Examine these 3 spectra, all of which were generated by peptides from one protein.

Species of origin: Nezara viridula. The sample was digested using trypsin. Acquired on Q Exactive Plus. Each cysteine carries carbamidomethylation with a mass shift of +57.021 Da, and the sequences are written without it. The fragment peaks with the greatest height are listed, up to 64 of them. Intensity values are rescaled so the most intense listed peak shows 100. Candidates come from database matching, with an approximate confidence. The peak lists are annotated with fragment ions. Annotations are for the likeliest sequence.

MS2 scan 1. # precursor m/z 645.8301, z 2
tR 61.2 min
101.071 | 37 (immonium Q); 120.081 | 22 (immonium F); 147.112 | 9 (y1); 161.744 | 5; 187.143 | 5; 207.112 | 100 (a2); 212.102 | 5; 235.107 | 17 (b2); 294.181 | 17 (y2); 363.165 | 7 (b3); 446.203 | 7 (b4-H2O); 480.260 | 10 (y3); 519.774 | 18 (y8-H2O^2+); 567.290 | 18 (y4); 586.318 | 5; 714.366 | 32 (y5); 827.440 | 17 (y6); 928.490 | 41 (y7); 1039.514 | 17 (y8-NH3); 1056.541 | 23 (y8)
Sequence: SFQTLFSWFK
Est. probability: 99%

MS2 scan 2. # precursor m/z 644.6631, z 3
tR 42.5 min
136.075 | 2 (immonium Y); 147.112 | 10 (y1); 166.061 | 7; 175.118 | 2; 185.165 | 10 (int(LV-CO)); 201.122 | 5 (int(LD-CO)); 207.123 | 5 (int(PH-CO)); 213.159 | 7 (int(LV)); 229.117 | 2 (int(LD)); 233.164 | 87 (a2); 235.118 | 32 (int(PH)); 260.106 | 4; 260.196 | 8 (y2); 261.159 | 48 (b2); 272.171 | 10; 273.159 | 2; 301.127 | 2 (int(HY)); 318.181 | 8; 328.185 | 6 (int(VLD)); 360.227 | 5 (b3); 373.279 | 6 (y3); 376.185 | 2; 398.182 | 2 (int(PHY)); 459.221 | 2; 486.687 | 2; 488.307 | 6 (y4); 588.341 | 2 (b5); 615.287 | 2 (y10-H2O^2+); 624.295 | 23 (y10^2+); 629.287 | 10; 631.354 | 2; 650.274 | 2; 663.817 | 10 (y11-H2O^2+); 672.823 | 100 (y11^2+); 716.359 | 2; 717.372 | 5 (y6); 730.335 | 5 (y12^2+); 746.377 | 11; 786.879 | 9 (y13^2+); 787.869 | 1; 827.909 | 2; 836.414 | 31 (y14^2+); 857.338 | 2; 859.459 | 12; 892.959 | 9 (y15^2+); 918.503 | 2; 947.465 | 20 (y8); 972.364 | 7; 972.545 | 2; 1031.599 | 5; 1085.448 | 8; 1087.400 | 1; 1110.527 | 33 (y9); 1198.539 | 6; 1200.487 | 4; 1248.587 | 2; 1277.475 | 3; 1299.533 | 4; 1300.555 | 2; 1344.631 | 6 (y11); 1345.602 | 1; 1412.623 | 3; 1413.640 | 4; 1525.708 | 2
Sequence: FLVLDPHYTENDDLIK
Est. probability: 99%
Probably co-isolated: GLFIIDGQGTLR (2+), giving 175.12: y1, 318.18: b3, 631.35: y6, 746.38: y7, 859.46: y8, 972.55: y9

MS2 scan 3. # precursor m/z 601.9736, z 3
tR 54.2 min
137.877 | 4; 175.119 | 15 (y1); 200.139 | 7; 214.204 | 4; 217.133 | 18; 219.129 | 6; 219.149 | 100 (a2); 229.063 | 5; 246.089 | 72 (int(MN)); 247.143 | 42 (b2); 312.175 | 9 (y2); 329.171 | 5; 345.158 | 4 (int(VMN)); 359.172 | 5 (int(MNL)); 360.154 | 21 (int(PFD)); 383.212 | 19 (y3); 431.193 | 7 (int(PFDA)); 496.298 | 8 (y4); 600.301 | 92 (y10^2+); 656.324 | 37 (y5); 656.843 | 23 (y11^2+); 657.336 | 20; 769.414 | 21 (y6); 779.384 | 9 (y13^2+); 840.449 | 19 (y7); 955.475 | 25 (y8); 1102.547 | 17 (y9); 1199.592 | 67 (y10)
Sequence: FVMNLPFDALCIAHR
Est. probability: 99%

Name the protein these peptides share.
Ufm1-specific protease 2 (NEZAVI_LOCUS3342, A0A9P0H2B9).

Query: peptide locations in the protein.
FVMNLPFDALCIAHR (261-275), SFQTLFSWFK (426-435), FLVLDPHYTENDDLIK (542-557).

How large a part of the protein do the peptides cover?
41/589 residues (7%).